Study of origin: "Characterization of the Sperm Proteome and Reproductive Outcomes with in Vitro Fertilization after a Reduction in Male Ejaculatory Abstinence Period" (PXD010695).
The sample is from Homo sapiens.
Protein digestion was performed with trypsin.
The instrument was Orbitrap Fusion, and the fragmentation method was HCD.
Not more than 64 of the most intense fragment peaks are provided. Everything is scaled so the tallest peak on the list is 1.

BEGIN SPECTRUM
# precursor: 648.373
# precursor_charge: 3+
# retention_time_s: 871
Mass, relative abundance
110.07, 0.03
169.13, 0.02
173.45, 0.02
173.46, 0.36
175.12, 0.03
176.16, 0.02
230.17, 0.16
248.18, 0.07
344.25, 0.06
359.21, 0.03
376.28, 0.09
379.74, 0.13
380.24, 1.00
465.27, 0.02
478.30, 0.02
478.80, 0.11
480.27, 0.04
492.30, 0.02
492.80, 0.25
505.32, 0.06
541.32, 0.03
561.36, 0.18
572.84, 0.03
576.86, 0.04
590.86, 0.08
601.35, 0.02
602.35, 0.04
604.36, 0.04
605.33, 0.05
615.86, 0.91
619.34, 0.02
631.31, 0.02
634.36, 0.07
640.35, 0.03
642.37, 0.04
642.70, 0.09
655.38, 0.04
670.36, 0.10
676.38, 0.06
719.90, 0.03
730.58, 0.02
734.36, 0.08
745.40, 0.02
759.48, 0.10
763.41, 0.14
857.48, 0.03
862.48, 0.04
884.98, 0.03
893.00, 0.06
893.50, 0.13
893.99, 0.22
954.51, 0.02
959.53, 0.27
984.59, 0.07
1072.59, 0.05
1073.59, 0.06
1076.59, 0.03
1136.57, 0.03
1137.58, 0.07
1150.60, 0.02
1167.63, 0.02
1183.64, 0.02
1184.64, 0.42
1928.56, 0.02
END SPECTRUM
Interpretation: [TMT6plex]-GK[TMT6plex]DPQPVEEEK[TMT6plex] - 0.99
Molecular formula: C77[13C]12H146N17[15N]3O27
Monoisotopic mass: 1942.0980 Da
Backbone bonds with an ion: 7 of 10
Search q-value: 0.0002
Protein match: Small integral membrane protein 12 (SMIM12, Q96EX1)
Location: 37-47
Precursor neutral mass: 1942.097 Da
Ion assignments:
| m/z | ion |
|---|---|
| 376.28 | y1 |
| 505.32 | y2 |
| 634.36 | y3 |
| 763.41 | y4 |
| 862.48 | y5 |
| 959.53 | y6 |
| 480.27 | y6²⁺ |
| 1184.64 | y8 |
| 759.48 | b3 |
| 380.24 | b3²⁺ |
| 984.59 | b5 |
| 492.80 | b5²⁺ |
| 541.32 | b6²⁺ |
| 590.86 | b7²⁺ |
| 655.38 | b8²⁺ |
| 719.90 | b9²⁺ |
| 745.40 | y4-H2O |
| 642.37 | parent-H2O³⁺ |
| 642.70 | parent-NH3³⁺ |
| 230.17 | whole tag |